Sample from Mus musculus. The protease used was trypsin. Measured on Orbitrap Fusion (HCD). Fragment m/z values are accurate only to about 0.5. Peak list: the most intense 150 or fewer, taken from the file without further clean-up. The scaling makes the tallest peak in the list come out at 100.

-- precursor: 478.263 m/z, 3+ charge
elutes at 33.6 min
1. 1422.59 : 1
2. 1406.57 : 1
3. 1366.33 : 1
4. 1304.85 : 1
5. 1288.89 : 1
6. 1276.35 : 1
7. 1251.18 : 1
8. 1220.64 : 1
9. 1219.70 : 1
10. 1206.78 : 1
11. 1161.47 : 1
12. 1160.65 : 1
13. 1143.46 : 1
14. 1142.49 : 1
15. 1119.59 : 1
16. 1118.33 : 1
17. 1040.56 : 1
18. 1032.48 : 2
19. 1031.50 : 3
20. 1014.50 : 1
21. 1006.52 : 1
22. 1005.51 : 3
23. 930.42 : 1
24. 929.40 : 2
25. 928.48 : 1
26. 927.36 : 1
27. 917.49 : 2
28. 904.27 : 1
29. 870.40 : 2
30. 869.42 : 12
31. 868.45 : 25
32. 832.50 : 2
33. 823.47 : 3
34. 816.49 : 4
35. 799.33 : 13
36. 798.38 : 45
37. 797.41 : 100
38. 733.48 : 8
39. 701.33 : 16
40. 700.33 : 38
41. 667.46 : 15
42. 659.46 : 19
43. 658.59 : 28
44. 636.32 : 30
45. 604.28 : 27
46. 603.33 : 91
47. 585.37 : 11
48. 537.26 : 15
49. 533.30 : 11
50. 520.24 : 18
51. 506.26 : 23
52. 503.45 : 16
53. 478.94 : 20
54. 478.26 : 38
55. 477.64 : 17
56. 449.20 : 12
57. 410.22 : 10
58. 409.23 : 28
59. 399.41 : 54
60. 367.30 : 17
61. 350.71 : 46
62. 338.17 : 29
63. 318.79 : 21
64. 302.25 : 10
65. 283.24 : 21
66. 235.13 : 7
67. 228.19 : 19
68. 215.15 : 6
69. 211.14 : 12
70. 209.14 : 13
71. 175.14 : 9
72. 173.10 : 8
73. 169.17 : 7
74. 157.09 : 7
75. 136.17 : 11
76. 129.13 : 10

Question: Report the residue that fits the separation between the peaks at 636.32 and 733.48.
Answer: It works out to 97.16, which fits proline (P) (residue mass 97.05).

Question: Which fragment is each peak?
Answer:
m/z 157.09: y1-H2O
m/z 175.14: y1
m/z 211.14: b2-NH3
m/z 228.19: b2
m/z 283.24: b5++
m/z 302.25: y5++
m/z 318.79: b6++
m/z 350.71: y6++
m/z 367.30: b7++
m/z 399.41: y7++
m/z 503.45: y9++
m/z 506.26: y4
m/z 537.26: a5
m/z 585.37: y5-H2O
m/z 603.33: y5
m/z 604.28: y5 M+1
m/z 636.32: b6
m/z 667.46: y12++
m/z 700.33: y6
m/z 701.33: y6 M+1
m/z 733.48: b7
m/z 797.41: y7
m/z 798.38: y7 M+1
m/z 868.45: y8
m/z 869.42: y8 M+1
m/z 1005.51: y9
m/z 1006.52: y9 M+1
m/z 1014.50: b10

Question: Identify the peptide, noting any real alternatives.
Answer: VQSLHAPPPSMIR 0.99

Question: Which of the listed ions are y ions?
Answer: y1, y4, y5, y6, y7, y8, y9 and y12.

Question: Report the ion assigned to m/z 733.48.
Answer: The ion b7 accounts for m/z 733.48: the first 7 residues (VQSLHAP), charge 1+.

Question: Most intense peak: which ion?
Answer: The identity of the m/z 797.41 peak is y7: the last 7 residues (PPPSMIR), charge 1+.

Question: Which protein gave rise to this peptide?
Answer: Rho GTPase-activating protein 32 (Arhgap32, Q811P8), residues 1586 to 1598.